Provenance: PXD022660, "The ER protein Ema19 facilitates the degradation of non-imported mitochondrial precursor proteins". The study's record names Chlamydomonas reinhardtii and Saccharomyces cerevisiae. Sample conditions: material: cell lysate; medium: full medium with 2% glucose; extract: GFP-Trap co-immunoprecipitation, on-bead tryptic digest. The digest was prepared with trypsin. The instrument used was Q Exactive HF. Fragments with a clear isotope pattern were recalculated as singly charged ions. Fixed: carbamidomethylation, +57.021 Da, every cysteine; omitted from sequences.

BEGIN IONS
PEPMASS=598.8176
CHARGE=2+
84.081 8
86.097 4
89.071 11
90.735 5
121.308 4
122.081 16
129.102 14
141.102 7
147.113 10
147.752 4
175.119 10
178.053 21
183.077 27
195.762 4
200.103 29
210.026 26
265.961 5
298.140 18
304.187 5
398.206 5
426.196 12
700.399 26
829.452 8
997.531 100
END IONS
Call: AQPAEPQAEKK (0.90)
Monoisotopic mass: 1195.6197 Da
Cleavages seen: 3 of 10
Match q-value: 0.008
Protein's organism: Saccharomyces cerevisiae
Interpreted peaks:
147.113,y1 +K
700.399,y6
997.531,y9 +PAE
200.103,b2 +AQ
129.102,y1-H2O
183.077,b2-NH3
298.140,internal PAE
426.196,internal QPAE
84.081,imm K-NH3